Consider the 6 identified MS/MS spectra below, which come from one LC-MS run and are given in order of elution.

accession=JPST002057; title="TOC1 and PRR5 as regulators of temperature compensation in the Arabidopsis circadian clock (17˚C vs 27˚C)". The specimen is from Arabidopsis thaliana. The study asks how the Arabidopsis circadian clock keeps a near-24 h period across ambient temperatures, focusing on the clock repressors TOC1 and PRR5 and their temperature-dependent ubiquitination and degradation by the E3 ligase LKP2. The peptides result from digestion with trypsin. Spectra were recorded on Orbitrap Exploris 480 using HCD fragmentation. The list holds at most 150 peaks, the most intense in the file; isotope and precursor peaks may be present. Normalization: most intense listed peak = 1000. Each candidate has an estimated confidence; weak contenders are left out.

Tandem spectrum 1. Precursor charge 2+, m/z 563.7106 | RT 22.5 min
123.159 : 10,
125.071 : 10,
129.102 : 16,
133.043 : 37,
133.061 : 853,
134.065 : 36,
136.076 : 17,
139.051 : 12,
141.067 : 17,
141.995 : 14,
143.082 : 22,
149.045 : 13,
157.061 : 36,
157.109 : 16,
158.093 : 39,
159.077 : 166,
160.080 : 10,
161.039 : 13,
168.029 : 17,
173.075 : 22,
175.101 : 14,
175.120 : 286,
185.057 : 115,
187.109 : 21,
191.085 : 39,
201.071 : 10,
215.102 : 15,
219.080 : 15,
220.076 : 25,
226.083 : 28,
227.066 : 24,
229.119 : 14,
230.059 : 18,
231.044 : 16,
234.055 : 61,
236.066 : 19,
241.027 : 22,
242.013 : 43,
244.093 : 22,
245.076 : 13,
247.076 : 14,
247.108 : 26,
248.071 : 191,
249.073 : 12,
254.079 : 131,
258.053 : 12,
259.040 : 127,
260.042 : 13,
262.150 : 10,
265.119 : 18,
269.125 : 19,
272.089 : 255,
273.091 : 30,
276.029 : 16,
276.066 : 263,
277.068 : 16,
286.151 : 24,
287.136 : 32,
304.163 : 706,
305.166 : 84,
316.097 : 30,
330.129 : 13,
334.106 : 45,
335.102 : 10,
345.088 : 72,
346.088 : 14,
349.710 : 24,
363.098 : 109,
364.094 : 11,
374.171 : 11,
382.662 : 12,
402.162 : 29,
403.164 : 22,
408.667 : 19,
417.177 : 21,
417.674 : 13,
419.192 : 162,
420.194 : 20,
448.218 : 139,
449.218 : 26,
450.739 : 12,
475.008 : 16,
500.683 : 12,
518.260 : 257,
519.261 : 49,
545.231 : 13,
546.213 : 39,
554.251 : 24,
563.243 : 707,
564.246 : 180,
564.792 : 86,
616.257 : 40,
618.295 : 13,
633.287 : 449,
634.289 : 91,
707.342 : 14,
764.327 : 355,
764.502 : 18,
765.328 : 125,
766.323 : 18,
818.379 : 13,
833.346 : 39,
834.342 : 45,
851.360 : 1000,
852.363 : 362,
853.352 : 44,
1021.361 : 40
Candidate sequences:
  DC[Carbamidomethyl]SMDVDER: 0.99
Interpreted peaks: 175.12: y1; 304.16: y2; 419.19: y3; 518.26: y4; 633.29: y5; 764.33: y6; 851.36: y7; 276.07: b2; 363.10: b3; 157.11: y1-H2O; 158.09: y1-NH3; 286.15: y2-H2O; 287.14: y2-NH3; 402.16: y3-NH3; 616.26: y5-NH3; 833.35: y7-H2O; 417.18: y7-H2O²⁺; 258.05: b2-H2O; 345.09: b3-H2O; 248.07: a2; 335.10: a3; 187.11: int. DV-CO; 191.09: int. SM-CO; 201.07: int. SM-H2O; 215.10: int. DV; 219.08: int. SM; 227.07: int. DE-H2O; 245.08: int. DE; 247.08: int. MD; 316.10: int. SMD-H2O; 330.13: int. DVD; 334.11: int. SMD; 133.04: imm(C(cam)); 249.07: a2 M+1; 277.07: b2 M+1; 305.17: y2 M+1; 346.09: b3-H2O M+1; 420.19: y3 M+1; 519.26: y4 M+1; 634.29: y5 M+1; 765.33: y6 M+1; 852.36: y7 M+1

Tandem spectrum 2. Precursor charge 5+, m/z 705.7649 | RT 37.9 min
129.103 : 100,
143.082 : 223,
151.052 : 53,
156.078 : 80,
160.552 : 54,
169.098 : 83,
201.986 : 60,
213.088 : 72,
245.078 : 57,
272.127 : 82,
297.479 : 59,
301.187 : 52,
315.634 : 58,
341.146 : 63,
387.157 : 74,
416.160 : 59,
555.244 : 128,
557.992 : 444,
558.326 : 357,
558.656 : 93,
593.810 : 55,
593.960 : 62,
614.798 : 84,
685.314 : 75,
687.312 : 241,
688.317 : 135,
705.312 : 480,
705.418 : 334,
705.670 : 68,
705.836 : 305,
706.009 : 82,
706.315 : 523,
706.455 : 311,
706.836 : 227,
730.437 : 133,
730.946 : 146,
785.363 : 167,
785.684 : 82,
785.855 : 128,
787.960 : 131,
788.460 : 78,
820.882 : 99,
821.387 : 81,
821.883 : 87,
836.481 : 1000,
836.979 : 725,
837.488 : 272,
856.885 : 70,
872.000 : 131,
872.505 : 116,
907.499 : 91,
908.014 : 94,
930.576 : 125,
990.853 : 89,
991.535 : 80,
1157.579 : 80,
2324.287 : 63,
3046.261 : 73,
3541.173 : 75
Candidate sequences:
  AAEDPAPASSSSKDSPAAAAAPDGATATKPKPPPIGPK: 0.90
Interpreted peaks: 301.19: y3; 930.58: y9; 730.44: y15²⁺; 787.96: y16²⁺; 836.48: y17²⁺; 557.99: y17³⁺; 872.00: y18²⁺; 907.50: y19²⁺; 990.85: y32³⁺; 143.08: b2; 272.13: b3; 387.16: b4; 555.24: b6; 785.36: b17²⁺; 820.88: b18²⁺; 129.10: y1-H2O; 169.10: int. PA; 213.09: int. DP; 245.08: int. ED; 341.15: int. APDG; 558.33: y17³⁺ M+1; 558.66: y17³⁺ M+2; 730.95: y15²⁺ M+1; 788.46: y16²⁺ M+1; 821.39: b18²⁺ M+1; 821.88: b18²⁺ M+2; 836.98: y17²⁺ M+1; 837.49: y17²⁺ M+2; 872.51: y18²⁺ M+1

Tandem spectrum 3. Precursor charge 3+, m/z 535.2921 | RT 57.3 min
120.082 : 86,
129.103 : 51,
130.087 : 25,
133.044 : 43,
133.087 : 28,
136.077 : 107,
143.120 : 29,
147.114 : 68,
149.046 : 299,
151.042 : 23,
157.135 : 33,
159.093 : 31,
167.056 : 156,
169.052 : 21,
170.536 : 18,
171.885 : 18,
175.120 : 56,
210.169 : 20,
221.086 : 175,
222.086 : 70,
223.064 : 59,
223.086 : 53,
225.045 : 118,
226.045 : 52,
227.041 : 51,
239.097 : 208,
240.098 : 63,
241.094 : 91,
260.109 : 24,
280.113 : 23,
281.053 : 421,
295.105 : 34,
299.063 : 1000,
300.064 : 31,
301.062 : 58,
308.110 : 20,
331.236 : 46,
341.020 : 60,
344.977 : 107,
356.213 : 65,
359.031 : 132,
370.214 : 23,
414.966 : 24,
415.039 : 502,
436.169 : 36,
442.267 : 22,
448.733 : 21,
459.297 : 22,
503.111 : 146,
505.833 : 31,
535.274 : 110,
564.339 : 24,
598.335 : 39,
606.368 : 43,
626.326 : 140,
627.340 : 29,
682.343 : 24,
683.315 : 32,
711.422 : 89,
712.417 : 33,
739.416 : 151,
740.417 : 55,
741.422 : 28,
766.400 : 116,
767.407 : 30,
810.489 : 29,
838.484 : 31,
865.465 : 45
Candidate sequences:
  IDRPSGIVC[Carbamidomethyl]FQIAK: 0.90
Interpreted peaks: 147.11: y1; 331.24: y3; 459.30: y4; 606.37: y5; 766.40: y6; 865.47: y7; 626.33: b6; 739.42: b7; 370.21: b7²⁺; 838.48: b8; 129.10: y1-H2O; 130.09: y1-NH3; 442.27: y4-NH3; 598.34: a6; 711.42: a7; 810.49: a8; 120.08: imm(F); 133.04: imm(C(cam)); 740.42: b7 M+1; 741.42: b7 M+2; 767.41: y6 M+1

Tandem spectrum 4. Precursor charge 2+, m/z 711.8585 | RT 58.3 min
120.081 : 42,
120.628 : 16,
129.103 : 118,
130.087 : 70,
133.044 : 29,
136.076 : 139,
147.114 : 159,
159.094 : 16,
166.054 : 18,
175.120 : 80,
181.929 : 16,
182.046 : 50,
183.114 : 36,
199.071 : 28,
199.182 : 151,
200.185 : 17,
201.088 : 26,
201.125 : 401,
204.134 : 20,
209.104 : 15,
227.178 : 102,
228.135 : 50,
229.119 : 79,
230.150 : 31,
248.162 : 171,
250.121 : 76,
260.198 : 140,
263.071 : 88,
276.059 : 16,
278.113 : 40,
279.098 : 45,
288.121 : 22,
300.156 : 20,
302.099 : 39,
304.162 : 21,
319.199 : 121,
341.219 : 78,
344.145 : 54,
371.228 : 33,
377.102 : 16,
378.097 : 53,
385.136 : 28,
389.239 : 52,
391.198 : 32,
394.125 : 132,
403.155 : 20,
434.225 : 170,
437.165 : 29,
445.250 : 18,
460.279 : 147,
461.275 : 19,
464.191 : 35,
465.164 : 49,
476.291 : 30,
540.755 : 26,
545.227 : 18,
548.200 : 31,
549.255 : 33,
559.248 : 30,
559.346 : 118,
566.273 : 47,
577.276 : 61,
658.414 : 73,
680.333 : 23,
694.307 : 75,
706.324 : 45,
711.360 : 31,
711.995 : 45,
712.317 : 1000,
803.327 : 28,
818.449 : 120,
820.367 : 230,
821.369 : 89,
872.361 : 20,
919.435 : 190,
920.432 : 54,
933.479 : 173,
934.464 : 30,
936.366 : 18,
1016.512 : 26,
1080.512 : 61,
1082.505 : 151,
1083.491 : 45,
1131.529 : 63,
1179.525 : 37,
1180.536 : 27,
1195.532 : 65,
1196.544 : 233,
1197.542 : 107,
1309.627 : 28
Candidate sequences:
  ILNYVNELC[Carbamidomethyl]ER: 0.99
Interpreted peaks: 175.12: y1; 304.16: y2; 464.19: y3; 577.28: y4; 706.32: y5; 820.37: y6; 919.44: y7; 1082.51: y8; 1196.54: y9; 1309.63: y10; 227.18: b2; 341.22: b3; 803.33: y6-NH3; 1179.53: y9-NH3; 199.18: a2; 391.20: int. LNY; 133.04: imm(C(cam)); 136.08: imm(Y); 200.19: a2 M+1; 821.37: y6 M+1; 920.43: y7 M+1; 1180.54: y9-NH3 M+1; 1197.54: y9 M+1

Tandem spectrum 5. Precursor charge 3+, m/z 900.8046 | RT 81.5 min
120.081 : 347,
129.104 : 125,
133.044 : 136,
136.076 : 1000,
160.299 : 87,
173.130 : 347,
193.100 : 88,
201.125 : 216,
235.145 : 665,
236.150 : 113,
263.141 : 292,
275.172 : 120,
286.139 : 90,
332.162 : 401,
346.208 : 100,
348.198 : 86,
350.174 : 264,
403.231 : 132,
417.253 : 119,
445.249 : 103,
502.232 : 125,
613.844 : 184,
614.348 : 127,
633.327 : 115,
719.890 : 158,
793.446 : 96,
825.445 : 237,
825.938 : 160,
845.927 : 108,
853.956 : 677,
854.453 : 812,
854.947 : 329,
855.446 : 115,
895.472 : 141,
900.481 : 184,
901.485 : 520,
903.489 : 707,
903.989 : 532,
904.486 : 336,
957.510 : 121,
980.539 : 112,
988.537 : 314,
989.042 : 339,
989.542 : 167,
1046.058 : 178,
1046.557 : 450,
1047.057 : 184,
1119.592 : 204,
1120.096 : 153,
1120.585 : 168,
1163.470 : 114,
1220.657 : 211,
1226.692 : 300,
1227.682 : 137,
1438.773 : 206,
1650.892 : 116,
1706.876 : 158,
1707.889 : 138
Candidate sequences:
  YVSLFDGIVGPNPDIRPINTEGAQK: 0.99
Interpreted peaks: 275.17: y2; 346.21: y3; 403.23: y4; 633.33: y6; 957.51: y9; 1226.69: y11; 613.84: y11²⁺; 1438.77: y13; 719.89: y13²⁺; 825.45: y15²⁺; 1706.88: y16; 853.96: y16²⁺; 903.49: y17²⁺; 988.54: y19²⁺; 1046.06: y20²⁺; 1119.59: y21²⁺; 263.14: b2; 350.17: b3; 895.47: b8; 129.10: y1-H2O; 332.16: b3-H2O; 445.25: b4-H2O; 235.15: a2; 173.13: int. SL-CO; 201.13: int. SL; 120.08: imm(F); 136.08: imm(Y); 236.15: a2 M+1; 614.35: y11²⁺ M+1; 854.45: y16²⁺ M+1; 854.95: y16²⁺ M+2; 855.45: y16²⁺ M+3; 903.99: y17²⁺ M+1; 904.49: y17²⁺ M+2; 989.04: y19²⁺ M+1; 989.54: y19²⁺ M+2; 1120.10: y21²⁺ M+1; 1707.89: y16 M+1

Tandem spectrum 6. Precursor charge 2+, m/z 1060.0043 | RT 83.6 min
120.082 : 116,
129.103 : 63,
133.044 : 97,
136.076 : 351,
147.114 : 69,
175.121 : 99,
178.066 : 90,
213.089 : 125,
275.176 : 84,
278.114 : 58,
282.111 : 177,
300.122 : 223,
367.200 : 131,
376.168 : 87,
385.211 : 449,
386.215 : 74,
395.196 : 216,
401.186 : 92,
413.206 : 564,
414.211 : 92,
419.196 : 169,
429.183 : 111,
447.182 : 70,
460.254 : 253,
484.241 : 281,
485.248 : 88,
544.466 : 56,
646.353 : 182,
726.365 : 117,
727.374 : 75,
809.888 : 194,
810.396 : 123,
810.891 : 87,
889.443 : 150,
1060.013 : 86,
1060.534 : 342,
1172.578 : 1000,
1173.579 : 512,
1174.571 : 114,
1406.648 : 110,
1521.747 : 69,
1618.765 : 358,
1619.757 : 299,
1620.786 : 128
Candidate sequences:
  QTSLAPDSFPWNESVGQQK: 0.90
Interpreted peaks: 147.11: y1; 275.18: y2; 460.25: y4; 646.35: y6; 889.44: y8; 1172.58: y10; 1618.77: y14; 809.89: y14²⁺; 129.10: y1-H2O; 213.09: b2-NH3; 300.12: b3-NH3; 413.21: b4-NH3; 484.24: b5-NH3; 1060.01: prec²⁺; 120.08: imm(F); 414.21: b4-NH3 M+1; 485.25: b5-NH3 M+1; 810.40: y14²⁺ M+1; 810.89: y14²⁺ M+2; 1173.58: y10 M+1; 1619.76: y14 M+1